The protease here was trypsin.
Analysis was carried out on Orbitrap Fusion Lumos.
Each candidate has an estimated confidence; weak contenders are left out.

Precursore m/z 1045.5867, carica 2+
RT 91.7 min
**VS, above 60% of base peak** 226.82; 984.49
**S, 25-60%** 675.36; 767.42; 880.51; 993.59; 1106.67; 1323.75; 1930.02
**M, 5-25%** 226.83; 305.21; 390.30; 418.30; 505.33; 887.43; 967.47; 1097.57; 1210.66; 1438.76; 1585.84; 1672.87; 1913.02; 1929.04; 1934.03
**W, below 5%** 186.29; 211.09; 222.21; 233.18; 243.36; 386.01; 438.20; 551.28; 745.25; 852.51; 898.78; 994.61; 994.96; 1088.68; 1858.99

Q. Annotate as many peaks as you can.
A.
* 675.36 = y(6)
* 887.43 = y(8)
* 984.49 = y(9)
* 1097.57 = y(10)
* 1210.66 = y(11)
* 1323.75 = y(12)
* 1438.76 = y(13)
* 1585.84 = y(14)
* 1672.87 = y(15)
* 418.30 = b(1)
* 505.33 = b(2)
* 767.42 = b(4)
* 880.51 = b(5)
* 993.59 = b(6)
* 1106.67 = b(7)
* 967.47 = y(9)-NH3
* 390.30 = a(1)
* 852.51 = a(5)
* 438.20 = internal-PPDQ
* 551.28 = internal-PPDQI
* 305.21 = whole tag

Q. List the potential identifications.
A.
* [+304.2071]-LSFDILIPPDQIMGAR	99%

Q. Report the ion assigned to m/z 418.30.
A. Peak m/z 418.30 -> b(1): the first residue (L), charge 1+.

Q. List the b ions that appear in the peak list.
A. b1, b2, b4, b5, b6 and b7.